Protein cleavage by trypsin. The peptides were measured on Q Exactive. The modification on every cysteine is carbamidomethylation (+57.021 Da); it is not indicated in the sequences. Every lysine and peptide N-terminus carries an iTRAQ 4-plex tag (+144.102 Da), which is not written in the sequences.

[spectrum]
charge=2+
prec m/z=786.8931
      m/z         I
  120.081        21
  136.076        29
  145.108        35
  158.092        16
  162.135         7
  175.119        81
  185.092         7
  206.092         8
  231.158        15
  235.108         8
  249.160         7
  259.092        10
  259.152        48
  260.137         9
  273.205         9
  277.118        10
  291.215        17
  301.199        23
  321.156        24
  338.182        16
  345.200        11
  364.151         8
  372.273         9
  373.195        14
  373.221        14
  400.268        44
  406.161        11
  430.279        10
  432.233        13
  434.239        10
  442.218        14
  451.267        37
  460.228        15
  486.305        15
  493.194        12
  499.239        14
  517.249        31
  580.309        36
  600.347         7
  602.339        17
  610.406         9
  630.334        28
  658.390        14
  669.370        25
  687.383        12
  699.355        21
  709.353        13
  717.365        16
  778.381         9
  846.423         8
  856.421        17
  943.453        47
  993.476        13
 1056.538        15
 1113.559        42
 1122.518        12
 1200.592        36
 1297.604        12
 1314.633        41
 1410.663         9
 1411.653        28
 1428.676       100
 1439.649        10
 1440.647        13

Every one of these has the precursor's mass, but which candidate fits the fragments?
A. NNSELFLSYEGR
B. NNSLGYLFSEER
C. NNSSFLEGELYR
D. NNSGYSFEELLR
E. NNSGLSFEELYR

E.

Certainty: confident, 99%
What each peak is: imm(F) at 120.081; imm(Y) at 136.076; cleaved tag at 145.108; y1-NH3 at 158.092; y1 at 175.119; a1 at 231.158; int. SF at 235.108; int. EE at 259.092; b1 at 259.152; int. FE at 277.118; y2-NH3 at 321.156; y2 at 338.182; a2 at 345.200; int. SFE at 364.151; b2 at 373.195; int. FEE at 406.161; a3 at 432.233; y3-NH3 at 434.239; b3-H2O at 442.218; y3 at 451.267; b3 at 460.228; int. SFEE at 493.194; b4-H2O at 499.239; b4 at 517.249; y4 at 580.309; a5 at 602.339; b5 at 630.334; b6-H2O at 699.355; y5 at 709.353; b6 at 717.365; precursor-NH3++ at 778.381; b7-H2O at 846.423; y6 at 856.421; y7 at 943.453; b8 at 993.476; y8 at 1056.538; y9 at 1113.559; b9 at 1122.518; y10 at 1200.592; y11-NH3 at 1297.604; y11 at 1314.633